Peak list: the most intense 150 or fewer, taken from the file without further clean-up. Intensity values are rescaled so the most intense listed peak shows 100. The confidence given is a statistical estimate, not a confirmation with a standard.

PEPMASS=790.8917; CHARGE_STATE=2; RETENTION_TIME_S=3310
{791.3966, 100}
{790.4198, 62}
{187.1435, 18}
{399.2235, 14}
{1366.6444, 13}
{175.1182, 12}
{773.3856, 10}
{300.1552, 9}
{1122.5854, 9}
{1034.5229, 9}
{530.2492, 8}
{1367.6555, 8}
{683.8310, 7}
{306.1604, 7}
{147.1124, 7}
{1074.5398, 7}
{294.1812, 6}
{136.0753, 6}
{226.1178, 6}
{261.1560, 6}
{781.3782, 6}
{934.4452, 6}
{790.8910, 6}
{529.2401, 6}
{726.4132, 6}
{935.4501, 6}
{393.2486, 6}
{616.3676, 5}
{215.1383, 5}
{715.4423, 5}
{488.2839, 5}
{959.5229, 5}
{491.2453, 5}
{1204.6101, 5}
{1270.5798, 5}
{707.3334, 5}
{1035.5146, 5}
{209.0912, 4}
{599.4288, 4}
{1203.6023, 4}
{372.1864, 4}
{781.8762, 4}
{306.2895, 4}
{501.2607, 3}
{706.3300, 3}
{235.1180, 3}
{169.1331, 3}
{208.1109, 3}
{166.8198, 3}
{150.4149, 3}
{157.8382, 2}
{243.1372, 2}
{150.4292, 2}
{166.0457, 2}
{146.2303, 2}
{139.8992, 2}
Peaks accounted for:
* 175.1182 = y1 +R
* 488.2839 = y4 +EAI
* 616.3676 = y5 +K
* 715.4423 = y6 +V
* 959.5229 = y8 +ED
* 1074.5398 = y9 +D
* 1203.6023 = y10 +E
* 1366.6444 = y11 +Y
* 683.8310 = y11(2+)
* 215.1383 = b2 +TI
* 187.1435 = a2
* 790.8910 = p(2+)
* 136.0753 = immonium Y
* 1204.6101 = y10 M+1
* 1367.6555 = y11 M+1
Interpretation: TIYEDEDVKEAIR [99%]
Precursor error: -2.6 ppm | Cleavages seen: 8 of 12 | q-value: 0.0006 | Neutral mass: 1579.769 Da | Termini: one end was not made by the enzyme | Order taken from the database: T1-I2, E6-D7, E10-I12

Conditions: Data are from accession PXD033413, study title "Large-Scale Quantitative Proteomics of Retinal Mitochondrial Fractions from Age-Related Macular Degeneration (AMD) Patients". Sample origin: Homo sapiens. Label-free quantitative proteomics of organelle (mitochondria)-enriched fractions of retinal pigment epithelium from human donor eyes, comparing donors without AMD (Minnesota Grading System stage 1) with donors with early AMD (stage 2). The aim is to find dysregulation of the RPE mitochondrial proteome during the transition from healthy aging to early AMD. Recorded for this sample: material: retinal pigment epithelium, organelle-enriched fraction; clinical group: early AMD (Minnesota Grading System stage 2). Enzyme: trypsin. The mass spectrometer was Orbitrap Fusion Lumos.